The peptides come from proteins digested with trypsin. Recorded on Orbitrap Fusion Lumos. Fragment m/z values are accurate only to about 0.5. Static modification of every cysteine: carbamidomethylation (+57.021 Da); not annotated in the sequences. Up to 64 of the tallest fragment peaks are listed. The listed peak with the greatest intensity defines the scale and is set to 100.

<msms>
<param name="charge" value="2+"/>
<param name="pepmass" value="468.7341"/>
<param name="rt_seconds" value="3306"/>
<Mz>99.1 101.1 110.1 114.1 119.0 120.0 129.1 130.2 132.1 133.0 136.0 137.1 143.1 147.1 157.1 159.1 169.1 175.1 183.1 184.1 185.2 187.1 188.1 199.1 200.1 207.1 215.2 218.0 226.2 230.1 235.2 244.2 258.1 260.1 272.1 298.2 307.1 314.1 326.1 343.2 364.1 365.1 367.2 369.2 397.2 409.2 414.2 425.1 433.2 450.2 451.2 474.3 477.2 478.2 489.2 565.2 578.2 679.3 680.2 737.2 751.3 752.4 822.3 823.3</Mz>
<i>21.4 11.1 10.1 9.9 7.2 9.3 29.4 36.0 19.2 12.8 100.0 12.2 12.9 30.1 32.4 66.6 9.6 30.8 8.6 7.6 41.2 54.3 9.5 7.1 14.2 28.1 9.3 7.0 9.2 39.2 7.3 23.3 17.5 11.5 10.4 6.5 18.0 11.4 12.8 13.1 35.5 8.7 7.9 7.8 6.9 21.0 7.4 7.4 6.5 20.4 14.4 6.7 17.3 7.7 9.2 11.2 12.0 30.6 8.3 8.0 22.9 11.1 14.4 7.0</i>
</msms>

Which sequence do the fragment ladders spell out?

Precursor record: m/z 468.7341 | charge 2+ | neutral mass 935.454 Da.

y series read C-terminus first; origin at water plus a proton (19.018):
y1 147.1: +128.1 = K/Q
y2 307.1: +160.0 = C(+57.02)
y3 364.1: +57.0 = G
y4 477.2: +113.1 = L/I
y5 578.2: +101.0 = T
y6 679.3: +101.1 = T
Whole peptide (MH+) minus the last y ion: 257.2 = a gap (could be A + W, or C(+57.02) + P, or E + K/Q, or R + T, in either order)

Together the steps give <257.2>TTLGC(K/Q), with each open stretch written as its mass. Mass does not tell L from I, so L stands for either.

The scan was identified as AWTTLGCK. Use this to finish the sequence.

257.2 Da is AW, whose residues add up to 257.116.
Whole peptide: calculated 935.453 Da, measured 935.454.

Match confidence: 99%
Annotated peaks:
159.1 → imm W
230.1 → a_2
364.1 → y_3
679.3 → y_6
147.1 → y_1
129.1 → y_1-H2O
307.1 → y_2
258.1 → b_2
477.2 → y_4
578.2 → y_5
365.1 → y_3+i
680.2 → y_6+i
433.2 → y_7^2